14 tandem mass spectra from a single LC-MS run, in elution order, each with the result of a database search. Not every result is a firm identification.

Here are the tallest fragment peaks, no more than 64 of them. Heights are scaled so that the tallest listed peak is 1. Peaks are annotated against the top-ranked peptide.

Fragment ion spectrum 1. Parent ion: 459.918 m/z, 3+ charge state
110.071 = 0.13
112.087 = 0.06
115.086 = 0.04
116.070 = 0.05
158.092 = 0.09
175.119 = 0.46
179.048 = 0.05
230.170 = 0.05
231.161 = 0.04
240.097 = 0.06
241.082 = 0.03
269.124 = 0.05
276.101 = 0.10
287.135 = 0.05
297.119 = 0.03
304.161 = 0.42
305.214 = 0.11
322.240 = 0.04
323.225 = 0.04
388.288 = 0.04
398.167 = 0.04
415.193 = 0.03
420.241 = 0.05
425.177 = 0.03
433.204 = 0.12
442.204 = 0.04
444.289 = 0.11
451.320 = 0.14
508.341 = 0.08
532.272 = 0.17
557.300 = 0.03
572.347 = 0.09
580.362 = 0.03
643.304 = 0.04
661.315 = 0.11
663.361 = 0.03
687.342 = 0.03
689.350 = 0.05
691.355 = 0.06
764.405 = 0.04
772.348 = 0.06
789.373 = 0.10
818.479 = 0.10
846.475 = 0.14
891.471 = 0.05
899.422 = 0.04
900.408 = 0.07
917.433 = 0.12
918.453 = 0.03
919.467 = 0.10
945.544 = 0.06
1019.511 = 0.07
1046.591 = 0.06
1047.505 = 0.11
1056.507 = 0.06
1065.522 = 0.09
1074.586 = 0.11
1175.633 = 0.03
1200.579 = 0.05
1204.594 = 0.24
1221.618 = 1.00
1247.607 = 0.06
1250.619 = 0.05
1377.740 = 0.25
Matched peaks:
175.12	y1 +R
304.16	y2 +E
433.20	y3 +E
532.27	y4 +V
661.32	y5 +E
789.37	y6 +Q
917.43	y7 +Q
231.16	b1^2 +[TMTpro]-R
846.48	b4 +QQE
945.54	b5 +V
1074.59	b6 +E
158.09	y1-NH3
287.14	y2-NH3
415.19	y3-H2O
643.30	y5-H2O
772.35	y6-NH3
899.42	y7-H2O
900.41	y7-NH3
572.35	b2-NH3
818.48	a4
1046.59	a6
1377.74	p
112.09	imm. R-NH3
305.21	intact tag
Rank 1: [TMTpro]-RQQEVEER (99%)
Modified residues: a TMTpro tag on the N-terminus | Explained intensity: 46% | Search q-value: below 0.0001 | Protein's organism: Mus musculus | Neutral mass: 1376.732 Da

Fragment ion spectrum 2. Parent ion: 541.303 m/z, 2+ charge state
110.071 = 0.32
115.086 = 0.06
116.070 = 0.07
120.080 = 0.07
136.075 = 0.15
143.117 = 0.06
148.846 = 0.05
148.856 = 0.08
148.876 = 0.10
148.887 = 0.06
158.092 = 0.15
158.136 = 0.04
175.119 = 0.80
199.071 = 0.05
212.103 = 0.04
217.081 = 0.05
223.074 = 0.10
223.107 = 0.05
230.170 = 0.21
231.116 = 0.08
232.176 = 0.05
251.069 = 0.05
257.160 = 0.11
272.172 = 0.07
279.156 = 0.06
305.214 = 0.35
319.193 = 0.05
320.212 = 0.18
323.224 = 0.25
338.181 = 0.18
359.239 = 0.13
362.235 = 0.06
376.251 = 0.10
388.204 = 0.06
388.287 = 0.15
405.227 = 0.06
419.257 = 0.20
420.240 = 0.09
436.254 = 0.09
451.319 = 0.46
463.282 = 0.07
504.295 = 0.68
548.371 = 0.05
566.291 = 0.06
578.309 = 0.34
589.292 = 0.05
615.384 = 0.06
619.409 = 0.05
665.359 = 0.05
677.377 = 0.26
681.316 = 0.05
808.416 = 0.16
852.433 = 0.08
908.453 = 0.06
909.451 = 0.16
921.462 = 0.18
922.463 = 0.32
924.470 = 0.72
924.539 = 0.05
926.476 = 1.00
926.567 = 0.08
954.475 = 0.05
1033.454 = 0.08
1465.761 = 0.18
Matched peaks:
175.12	y1 +R
405.23	y3 +MV
504.30	y4 +V
362.24	b1 +[TMTpro]-G
463.28	b2 +T
578.31	b3 +D
677.38	b4 +V
808.42	b5 +M
158.09	y1-NH3
257.16	y2-NH3
388.20	y3-NH3
305.21	intact tag
Rank 1: [TMTpro]-GTDVMVR (98%)
Modified residues: a TMTpro tag on the N-terminus | Explained intensity: 30% | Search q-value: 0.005 | Protein's organism: Mus musculus | Neutral mass: 1080.591 Da

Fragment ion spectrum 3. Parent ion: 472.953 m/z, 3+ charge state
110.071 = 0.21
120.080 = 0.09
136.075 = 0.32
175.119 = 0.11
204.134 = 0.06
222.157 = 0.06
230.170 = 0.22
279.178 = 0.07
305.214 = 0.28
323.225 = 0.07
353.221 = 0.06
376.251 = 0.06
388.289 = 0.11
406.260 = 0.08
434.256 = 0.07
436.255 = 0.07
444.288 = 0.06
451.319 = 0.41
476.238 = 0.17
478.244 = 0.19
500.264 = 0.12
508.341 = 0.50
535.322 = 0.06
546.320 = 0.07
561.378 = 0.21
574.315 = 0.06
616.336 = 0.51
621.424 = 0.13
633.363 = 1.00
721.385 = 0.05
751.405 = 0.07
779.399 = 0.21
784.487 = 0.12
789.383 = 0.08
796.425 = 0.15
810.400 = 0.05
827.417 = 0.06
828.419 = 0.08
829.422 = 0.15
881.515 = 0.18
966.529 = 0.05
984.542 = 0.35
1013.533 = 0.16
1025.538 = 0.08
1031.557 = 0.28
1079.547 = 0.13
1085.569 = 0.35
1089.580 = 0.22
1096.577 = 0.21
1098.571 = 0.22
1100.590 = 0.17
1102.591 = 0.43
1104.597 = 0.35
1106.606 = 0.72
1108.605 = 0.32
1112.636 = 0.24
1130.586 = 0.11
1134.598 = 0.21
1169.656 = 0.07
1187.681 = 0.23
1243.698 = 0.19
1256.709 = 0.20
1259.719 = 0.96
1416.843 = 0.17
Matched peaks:
451.32	y1 +K[TMTpro]
508.34	y2 +G
621.42	y3 +L
784.49	y4 +Y
633.36	b3 +[TMTpro]-RGD
796.43	b4 +Y
966.53	b6 +LG
616.34	b3-NH3
779.40	b4-NH3
1416.84	p
136.08	imm. Y
305.21	intact tag
Rank 1: [TMTpro]-RGDYLGK[TMTpro] (99%)
Modified residues: a TMTpro tag on the N-terminus and a TMTpro tag on K7 | Explained intensity: 30% | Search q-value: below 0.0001 | Protein's organism: Mus musculus | Neutral mass: 1415.837 Da

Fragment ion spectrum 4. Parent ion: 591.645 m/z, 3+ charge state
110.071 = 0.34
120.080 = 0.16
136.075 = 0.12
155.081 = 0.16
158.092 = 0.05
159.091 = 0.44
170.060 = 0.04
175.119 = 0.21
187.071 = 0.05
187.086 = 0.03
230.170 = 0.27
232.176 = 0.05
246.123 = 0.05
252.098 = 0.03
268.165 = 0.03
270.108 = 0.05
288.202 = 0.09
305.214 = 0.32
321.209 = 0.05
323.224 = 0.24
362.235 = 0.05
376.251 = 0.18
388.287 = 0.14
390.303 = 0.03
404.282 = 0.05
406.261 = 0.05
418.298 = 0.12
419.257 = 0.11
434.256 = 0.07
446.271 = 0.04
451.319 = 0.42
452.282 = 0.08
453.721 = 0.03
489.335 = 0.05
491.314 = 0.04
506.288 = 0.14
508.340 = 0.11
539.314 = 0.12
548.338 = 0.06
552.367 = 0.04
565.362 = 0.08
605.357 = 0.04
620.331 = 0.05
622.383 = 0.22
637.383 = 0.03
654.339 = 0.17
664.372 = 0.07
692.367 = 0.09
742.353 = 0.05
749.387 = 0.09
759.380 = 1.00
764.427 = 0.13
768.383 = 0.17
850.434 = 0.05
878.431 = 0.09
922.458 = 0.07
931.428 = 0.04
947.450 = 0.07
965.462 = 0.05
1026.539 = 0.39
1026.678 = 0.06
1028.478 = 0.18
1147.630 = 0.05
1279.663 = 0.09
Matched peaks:
451.32	y1 +K[TMTpro]
565.36	y2 +N
622.38	y3 +G
419.26	b1 +[TMTpro]-N
506.29	b2 +S
692.37	b3 +W
749.39	b4 +G
878.43	b5 +E
965.46	b6 +S
548.34	y2-NH3
605.36	y3-NH3
947.45	b6-H2O
664.37	a3
850.43	a5
159.09	imm. W
305.21	intact tag
Rank 1: [TMTpro]-NSWGESWGNK[TMTpro] (99%)
Modified residues: a TMTpro tag on the N-terminus and a TMTpro tag on K10 | Explained intensity: 29% | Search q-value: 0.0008 | Protein's organism: Mus musculus | Neutral mass: 1771.913 Da

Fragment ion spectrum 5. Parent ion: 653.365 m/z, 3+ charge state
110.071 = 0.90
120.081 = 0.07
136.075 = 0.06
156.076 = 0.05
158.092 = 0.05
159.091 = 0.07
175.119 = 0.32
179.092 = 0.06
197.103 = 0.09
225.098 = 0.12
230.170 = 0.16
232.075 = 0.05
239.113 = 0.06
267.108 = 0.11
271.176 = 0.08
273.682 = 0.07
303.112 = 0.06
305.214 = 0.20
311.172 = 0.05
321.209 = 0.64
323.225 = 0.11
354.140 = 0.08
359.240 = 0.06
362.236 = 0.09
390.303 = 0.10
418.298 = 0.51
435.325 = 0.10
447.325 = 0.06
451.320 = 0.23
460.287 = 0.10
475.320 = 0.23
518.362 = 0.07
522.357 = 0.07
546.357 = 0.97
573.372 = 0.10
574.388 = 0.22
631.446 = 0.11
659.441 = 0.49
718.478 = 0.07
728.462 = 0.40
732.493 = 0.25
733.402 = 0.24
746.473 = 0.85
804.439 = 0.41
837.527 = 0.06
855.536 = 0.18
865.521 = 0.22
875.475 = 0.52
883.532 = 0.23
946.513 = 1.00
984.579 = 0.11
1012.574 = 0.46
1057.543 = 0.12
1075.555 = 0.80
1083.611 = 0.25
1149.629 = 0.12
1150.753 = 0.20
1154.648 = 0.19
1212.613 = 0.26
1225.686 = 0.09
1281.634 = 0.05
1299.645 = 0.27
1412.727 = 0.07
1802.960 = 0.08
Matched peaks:
175.12	y1 +R
359.24	y3 +AL
460.29	y4 +T
573.37	y5 +I
733.40	y6 +C[Carbamidomethyl]
804.44	y7 +A
875.48	y8 +A
946.51	y9 +A
1075.56	y10 +E
1212.61	y11 +H
1299.65	y12 +S
1412.73	y13 +I
418.30	b1 +[TMTpro]-L
546.36	b2 +Q
659.44	b3 +I
746.47	b4 +S
883.53	b5 +H
1012.57	b6 +E
1083.61	b7 +A
1154.65	b8 +A
1225.69	b9 +A
158.09	y1-NH3
271.18	y2-NH3
1057.54	y10-H2O
1281.63	y12-H2O
728.46	b4-H2O
865.52	b5-H2O
390.30	a1
518.36	a2
631.45	a3
718.48	a4
855.54	a5
984.58	a6
197.10	int. SH-CO
225.10	int. SH
232.08	int. AC[Carbamidomethyl]
239.11	int. HE-CO
267.11	int. HE
303.11	int. AAC[Carbamidomethyl]
354.14	int. SHE
110.07	imm. H
305.21	intact tag
Rank 1: [TMTpro]-LQISHEAAAC[Carbamidomethyl]ITALR (99%)
Modified residues: a TMTpro tag on the N-terminus and carbamidomethylation on C10 | Explained intensity: 79% | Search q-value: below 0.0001 | Protein's organism: Mus musculus | Neutral mass: 1957.073 Da

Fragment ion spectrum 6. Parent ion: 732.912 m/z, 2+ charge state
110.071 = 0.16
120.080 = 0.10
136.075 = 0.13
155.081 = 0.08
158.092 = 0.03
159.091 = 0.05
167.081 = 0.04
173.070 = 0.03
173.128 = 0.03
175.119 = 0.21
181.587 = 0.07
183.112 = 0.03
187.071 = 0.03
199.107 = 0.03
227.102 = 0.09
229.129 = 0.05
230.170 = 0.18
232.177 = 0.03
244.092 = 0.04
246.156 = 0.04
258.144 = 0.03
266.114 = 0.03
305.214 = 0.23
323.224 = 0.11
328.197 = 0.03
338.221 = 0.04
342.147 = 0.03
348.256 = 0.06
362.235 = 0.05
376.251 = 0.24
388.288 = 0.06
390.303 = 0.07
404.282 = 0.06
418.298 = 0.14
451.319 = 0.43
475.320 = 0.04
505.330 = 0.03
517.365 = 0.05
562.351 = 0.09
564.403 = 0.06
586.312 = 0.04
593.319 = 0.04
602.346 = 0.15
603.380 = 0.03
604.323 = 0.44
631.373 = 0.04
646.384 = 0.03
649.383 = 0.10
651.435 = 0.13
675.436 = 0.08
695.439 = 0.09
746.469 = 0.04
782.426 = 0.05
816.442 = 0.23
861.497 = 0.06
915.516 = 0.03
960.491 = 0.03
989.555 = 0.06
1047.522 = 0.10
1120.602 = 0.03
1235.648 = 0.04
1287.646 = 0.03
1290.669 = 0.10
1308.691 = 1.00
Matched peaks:
175.12	y1 +R
246.16	y2 +A
604.32	y5 +QMV
960.49	y9
1047.52	y10 +S
418.30	b1 +[TMTpro]-L
505.33	b2 +S
562.35	b3 +G
675.44	b4 +L
746.47	b5 +A
861.50	b6 +D
989.56	b7 +Q
1120.60	b8 +M
158.09	y1-NH3
229.13	y2-NH3
328.20	y3-NH3
390.30	a1
258.14	int. SGL
305.21	intact tag
Rank 1: [TMTpro]-LSGLADQMVAR (99%)
Modified residues: a TMTpro tag on the N-terminus | Explained intensity: 28% | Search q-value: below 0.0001 | Protein's organism: Mus musculus | Neutral mass: 1463.809 Da

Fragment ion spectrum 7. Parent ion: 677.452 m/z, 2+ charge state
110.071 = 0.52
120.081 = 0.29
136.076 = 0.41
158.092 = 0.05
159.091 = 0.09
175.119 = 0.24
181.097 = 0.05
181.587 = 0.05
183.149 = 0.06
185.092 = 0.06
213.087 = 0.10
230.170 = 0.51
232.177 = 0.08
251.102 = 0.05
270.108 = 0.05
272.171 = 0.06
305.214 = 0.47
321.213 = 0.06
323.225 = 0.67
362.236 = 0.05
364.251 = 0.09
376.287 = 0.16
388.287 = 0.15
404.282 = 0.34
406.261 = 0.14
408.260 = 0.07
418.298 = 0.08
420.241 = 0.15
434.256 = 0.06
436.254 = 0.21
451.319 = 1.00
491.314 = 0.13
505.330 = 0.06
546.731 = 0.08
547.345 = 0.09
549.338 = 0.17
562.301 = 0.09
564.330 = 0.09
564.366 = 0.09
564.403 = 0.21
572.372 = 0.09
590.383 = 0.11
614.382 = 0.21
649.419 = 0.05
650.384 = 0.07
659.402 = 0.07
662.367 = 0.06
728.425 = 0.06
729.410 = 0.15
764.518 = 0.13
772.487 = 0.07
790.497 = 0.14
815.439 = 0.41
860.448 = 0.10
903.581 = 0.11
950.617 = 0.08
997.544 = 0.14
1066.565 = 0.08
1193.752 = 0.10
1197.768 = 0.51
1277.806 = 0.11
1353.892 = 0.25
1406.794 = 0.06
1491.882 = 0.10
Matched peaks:
451.32	y1 +K[TMTpro]
564.40	y2 +L
764.52	y4 +SL
950.62	y6 +SV
404.28	b1 +[TMTpro]-V
491.31	b2 +S
590.38	b3 +V
790.50	b5 +SL
903.58	b6 +L
572.37	b3-H2O
659.40	b4-H2O
772.49	b5-H2O
376.29	a1
1353.89	p
305.21	intact tag
Rank 1: [TMTpro]-VSVSLLK[TMTpro] (95%)
Modified residues: a TMTpro tag on the N-terminus and a TMTpro tag on K7 | Explained intensity: 31% | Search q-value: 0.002 | Protein's organism: Mus musculus | Neutral mass: 1352.889 Da

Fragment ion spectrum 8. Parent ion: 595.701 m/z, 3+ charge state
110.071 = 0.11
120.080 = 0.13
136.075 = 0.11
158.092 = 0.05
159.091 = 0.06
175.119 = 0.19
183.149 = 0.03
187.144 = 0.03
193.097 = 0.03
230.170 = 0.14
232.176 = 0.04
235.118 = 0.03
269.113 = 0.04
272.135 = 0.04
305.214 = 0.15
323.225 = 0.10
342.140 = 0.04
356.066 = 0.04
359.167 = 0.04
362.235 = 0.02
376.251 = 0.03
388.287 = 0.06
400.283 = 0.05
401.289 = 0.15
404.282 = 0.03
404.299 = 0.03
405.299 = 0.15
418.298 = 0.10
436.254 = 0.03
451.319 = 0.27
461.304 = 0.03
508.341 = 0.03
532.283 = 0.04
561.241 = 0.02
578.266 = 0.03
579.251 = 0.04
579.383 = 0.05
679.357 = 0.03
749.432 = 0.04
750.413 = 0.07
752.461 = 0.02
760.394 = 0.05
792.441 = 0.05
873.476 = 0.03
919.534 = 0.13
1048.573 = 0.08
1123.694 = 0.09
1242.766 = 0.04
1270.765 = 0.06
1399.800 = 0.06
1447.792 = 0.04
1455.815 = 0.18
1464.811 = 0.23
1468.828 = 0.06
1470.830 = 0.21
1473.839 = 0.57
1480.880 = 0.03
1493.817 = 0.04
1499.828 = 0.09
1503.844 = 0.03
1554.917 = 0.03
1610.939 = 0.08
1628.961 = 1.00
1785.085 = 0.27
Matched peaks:
175.12	y1 +R
749.43	y7
919.53	y9 +GL
1048.57	y10 +E
1123.69	b5
1270.77	b6 +F
158.09	y1-NH3
1242.77	a6
1785.09	p
120.08	imm. F
305.21	intact tag
Rank 1: [TMTpro]-K[TMTpro]EGLSFLGGLR (90%)
Modified residues: a TMTpro tag on the N-terminus and a TMTpro tag on K1 | Explained intensity: 20% | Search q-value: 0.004 | Protein's organism: Mus musculus | Neutral mass: 1784.081 Da

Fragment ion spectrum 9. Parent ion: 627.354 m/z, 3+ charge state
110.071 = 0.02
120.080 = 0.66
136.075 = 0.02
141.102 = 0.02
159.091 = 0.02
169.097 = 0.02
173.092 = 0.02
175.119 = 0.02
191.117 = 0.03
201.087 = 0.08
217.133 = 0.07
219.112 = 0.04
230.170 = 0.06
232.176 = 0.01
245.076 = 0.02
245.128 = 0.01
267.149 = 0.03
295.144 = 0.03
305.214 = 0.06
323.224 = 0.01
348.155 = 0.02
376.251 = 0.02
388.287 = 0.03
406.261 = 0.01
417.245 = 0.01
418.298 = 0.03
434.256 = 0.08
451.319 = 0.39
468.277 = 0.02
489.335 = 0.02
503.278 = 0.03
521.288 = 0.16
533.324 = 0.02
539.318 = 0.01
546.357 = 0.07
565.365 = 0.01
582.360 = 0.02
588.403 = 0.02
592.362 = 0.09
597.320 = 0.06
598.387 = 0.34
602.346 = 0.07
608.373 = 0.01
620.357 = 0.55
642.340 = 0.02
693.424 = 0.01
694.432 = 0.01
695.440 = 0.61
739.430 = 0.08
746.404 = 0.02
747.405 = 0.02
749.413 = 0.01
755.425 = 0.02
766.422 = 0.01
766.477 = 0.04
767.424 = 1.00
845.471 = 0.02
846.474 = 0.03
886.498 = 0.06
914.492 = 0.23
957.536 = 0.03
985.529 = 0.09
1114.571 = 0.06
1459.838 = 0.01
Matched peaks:
451.32	y1 +K[TMTpro]
598.39	y2 +F
695.44	y3 +P
766.48	y4 +A
434.26	b1 +[TMTpro]-E
521.29	b2 +S
620.36	b3 +V
767.42	b4 +F
914.49	b5 +F
985.53	b6 +A
1114.57	b7 +E
503.28	b2-H2O
602.35	b3-H2O
749.41	b4-H2O
406.26	a1
592.36	a3
739.43	a4
886.50	a5
957.54	a6
141.10	int. AP-CO
169.10	int. AP
173.09	int. AE-CO
191.12	int. FA-CO
201.09	int. AE
217.13	int. PF-CO
219.11	int. FA
245.13	int. PF
267.15	int. FF-CO
295.14	int. FF
348.16	int. FAE
120.08	imm. F
305.21	intact tag
Rank 1: [TMTpro]-ESVFFAEAPFK[TMTpro] (99%)
Modified residues: a TMTpro tag on the N-terminus and a TMTpro tag on K11 | Explained intensity: 88% | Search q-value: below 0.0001 | Protein's organism: Mus musculus | Neutral mass: 1879.040 Da

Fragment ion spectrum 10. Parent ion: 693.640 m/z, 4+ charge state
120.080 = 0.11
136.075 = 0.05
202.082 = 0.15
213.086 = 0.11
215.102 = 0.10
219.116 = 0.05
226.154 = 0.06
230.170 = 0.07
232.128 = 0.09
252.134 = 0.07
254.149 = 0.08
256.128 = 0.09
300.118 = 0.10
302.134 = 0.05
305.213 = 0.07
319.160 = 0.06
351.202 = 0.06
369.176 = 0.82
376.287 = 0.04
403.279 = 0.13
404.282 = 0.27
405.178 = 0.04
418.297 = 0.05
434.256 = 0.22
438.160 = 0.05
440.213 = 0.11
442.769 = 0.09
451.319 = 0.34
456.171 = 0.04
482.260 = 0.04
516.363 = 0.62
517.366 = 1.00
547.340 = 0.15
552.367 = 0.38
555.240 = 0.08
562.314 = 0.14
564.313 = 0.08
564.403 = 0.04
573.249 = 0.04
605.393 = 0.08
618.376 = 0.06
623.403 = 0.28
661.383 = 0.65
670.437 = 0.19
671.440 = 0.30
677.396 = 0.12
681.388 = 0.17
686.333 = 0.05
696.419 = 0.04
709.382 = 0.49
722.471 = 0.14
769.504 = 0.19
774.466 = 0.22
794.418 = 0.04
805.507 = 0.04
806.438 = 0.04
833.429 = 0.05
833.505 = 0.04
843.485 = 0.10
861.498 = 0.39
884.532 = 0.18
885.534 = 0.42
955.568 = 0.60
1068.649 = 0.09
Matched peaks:
451.32	y1 +K[TMTpro]
552.37	y2 +T
623.40	y3 +A
722.47	y4 +V
434.26	b1 +[TMTpro]-E
547.34	b2 +I
661.38	b3 +N
774.47	b4 +L
861.50	b5 +S
605.39	y3-H2O
805.51	y5-CH4SO
843.49	b5-H2O
833.51	a5
300.12	int. SPD
405.18	int. SGLM[Oxidation]
573.25	int. PDSSSV
305.21	intact tag
Rank 1: [TMTpro]-EINLSPDSSSVIVSGLM[Oxidation]VATK[TMTpro] (90%)
Modified residues: a TMTpro tag on the N-terminus, oxidation on M17 and a TMTpro tag on K21 | Explained intensity: 30% | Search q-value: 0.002 | Protein's organism: Mus musculus | Neutral mass: 2770.531 Da

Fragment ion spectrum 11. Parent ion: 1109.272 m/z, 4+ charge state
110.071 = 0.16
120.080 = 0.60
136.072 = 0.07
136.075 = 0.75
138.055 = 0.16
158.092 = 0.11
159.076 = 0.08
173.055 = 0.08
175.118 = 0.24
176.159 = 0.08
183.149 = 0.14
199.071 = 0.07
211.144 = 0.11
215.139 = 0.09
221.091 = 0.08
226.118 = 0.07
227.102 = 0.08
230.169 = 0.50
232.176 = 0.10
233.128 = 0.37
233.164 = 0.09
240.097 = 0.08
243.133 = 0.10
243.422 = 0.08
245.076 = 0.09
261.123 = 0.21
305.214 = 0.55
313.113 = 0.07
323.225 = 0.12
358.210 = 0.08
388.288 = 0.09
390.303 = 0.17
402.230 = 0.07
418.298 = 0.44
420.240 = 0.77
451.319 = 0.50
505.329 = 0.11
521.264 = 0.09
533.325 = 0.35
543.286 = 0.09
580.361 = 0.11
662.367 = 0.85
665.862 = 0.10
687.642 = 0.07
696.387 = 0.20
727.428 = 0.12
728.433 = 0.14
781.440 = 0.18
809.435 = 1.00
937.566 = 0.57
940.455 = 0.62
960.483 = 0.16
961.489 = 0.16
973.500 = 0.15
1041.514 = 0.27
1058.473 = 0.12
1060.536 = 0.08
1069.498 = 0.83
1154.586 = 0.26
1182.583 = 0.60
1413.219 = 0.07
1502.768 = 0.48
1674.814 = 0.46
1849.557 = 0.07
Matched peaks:
175.12	y1 +R
960.48	y8
665.86	y11^2 +ITR
1502.77	y13 +GD
1674.81	y15 +GD
418.30	b1 +[TMTpro]-L
662.37	b3 +ED
809.44	b4 +F
158.09	y1-NH3
1041.51	b6-H2O
390.30	a1
781.44	a4
120.08	imm. F
136.08	imm. Y
305.21	intact tag
961.49	y8 13C
Rank 1: [TMTpro]-LEDFYSASSELFEPYYGEGGVDGDGDITRPENINAFR (60%)
Neutral mass: 4433.059 Da

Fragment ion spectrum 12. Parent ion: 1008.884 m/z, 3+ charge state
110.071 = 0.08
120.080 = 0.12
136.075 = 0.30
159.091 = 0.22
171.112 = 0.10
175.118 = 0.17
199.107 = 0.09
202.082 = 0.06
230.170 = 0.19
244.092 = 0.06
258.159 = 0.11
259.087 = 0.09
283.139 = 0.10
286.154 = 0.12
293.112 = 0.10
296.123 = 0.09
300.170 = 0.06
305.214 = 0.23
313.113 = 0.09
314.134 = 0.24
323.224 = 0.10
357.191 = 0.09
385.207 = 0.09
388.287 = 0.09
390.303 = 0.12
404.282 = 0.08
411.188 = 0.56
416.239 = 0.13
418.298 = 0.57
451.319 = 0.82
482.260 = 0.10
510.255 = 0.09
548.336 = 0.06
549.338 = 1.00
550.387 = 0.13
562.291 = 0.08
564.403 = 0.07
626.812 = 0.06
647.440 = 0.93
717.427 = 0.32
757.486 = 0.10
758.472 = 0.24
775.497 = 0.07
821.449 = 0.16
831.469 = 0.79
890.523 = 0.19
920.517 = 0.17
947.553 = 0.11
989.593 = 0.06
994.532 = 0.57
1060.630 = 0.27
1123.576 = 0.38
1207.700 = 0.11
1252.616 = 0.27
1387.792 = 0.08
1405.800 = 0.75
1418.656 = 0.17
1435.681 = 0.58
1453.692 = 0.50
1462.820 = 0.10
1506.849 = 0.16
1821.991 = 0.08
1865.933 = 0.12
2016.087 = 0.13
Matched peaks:
451.32	y1 +K[TMTpro]
550.39	y2 +V
647.44	y3 +P
775.50	y4 +Q
890.52	y5 +D
989.59	y6 +V
1060.63	y7 +A
418.30	b1 +[TMTpro]-I
549.34	b2 +M
717.43	b4 +PA
831.47	b5 +N
994.53	b6 +Y
1123.58	b7 +E
1252.62	b8 +E
1453.69	b10 +NS
1865.93	b13 +LIW
757.49	y4-H2O
758.47	y4-NH3
1435.68	b10-H2O
390.30	a1
171.11	int. VA
202.08	int. NS
244.09	int. EN
258.16	int. WV-CO
283.14	int. PAN
286.15	int. WV
293.11	int. YE
300.17	int. IW
357.19	int. WVA
385.21	int. VAVD
136.08	imm. Y
159.09	imm. W
305.21	intact tag
Rank 1: [TMTpro]-IMPANYEENSLIWVAVDQPVK[TMTpro] (99%)
Modified residues: a TMTpro tag on the N-terminus and a TMTpro tag on K21 | Explained intensity: 68% | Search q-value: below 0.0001 | Protein's organism: Mus musculus | Neutral mass: 3023.630 Da

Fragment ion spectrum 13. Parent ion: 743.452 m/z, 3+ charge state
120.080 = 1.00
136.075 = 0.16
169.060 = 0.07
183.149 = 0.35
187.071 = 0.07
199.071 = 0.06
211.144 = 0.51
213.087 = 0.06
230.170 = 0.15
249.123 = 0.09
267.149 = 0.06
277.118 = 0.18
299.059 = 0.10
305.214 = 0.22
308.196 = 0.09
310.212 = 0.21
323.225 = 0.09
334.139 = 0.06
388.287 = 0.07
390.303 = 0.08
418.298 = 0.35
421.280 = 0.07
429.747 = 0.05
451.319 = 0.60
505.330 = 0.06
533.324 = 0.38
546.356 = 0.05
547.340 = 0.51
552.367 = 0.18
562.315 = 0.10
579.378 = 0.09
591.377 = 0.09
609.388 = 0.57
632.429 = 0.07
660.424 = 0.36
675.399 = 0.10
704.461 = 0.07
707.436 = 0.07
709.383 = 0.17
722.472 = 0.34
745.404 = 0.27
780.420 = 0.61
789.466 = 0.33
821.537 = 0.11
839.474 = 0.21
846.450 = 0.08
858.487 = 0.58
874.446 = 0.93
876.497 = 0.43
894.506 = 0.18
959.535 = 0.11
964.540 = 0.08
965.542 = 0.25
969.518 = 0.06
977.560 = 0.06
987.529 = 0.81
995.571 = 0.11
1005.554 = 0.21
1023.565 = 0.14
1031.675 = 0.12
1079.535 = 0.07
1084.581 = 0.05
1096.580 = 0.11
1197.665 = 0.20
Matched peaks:
451.32	y1 +K[TMTpro]
552.37	y2 +T
609.39	y3 +G
722.47	y4 +I
821.54	y5 +V
1031.68	y7 +PL
533.32	b2 +[TMTpro]-DL
745.40	b4 +PD
874.45	b5 +E
987.53	b6 +I
1084.58	b7 +P
1197.67	b8 +L
591.38	y3-H2O
704.46	y4-H2O
969.52	b6-H2O
505.33	a2
846.45	a5
959.54	a6
308.20	int. PLP
310.21	int. PLV
421.28	int. IPLP
305.21	intact tag
Rank 1: [TMTpro]-DLPDEIPLPLVIGTK[TMTpro] (98%)
Modified residues: a TMTpro tag on the N-terminus and a TMTpro tag on K15 | Explained intensity: 40% | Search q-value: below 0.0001 | Protein's organism: Mus musculus | Neutral mass: 2227.334 Da
Likely co-fragmented peptide: [TMTpro]-EQFALAMYFIQQK[TMTpro], 3+, precursor 742.41. Ions: b2 562.32, y2 579.38, y3 707.44, b3 709.38, b4 780.42, b6 964.54

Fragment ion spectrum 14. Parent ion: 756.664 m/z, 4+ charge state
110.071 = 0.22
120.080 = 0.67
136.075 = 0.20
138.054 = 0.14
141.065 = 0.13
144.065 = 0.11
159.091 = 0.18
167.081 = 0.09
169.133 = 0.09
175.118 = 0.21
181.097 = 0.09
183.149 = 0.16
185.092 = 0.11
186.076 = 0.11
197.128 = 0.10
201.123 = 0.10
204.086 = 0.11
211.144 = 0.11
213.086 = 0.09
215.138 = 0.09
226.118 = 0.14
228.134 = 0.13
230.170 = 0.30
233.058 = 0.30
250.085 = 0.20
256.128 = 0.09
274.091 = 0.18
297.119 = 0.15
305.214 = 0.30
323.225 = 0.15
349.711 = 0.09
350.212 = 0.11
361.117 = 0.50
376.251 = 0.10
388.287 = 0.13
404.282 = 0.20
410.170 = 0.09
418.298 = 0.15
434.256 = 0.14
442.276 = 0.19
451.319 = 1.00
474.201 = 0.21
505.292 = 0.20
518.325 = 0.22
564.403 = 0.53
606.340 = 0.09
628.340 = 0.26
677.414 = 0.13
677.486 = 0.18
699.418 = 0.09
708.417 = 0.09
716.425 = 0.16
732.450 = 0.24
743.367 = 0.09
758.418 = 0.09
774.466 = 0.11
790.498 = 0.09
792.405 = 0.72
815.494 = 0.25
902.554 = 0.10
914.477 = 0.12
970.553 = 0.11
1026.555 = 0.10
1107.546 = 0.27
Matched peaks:
451.32	y1 +K[TMTpro]
708.42	y3 +EQ
970.55	y5 +YV
434.26	b1 +[TMTpro]-E
505.29	b2 +A
606.34	b3 +T
792.41	b5 +AD
1107.55	b8 +ISD
110.07	imm. H
136.08	imm. Y
159.09	imm. W
305.21	intact tag
Rank 1: [TMTpro]-EATADISDVWLNLAHIYVEQK[TMTpro] (90%)
Modified residues: a TMTpro tag on the N-terminus and a TMTpro tag on K21 | Explained intensity: 29% | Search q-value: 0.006 | Protein's organism: Mus musculus | Neutral mass: 3022.627 Da

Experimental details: Organism of origin: Mus musculus. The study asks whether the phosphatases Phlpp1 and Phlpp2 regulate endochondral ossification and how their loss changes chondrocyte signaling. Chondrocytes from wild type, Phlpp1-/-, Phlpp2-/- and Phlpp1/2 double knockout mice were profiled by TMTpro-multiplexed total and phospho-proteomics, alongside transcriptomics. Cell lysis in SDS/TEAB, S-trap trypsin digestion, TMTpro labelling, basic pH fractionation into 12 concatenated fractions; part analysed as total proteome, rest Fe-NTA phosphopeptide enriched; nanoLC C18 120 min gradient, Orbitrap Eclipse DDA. The sample: material: chondrocytes; extract: total protein (unenriched); fraction: 09. Cleavage enzyme: trypsin.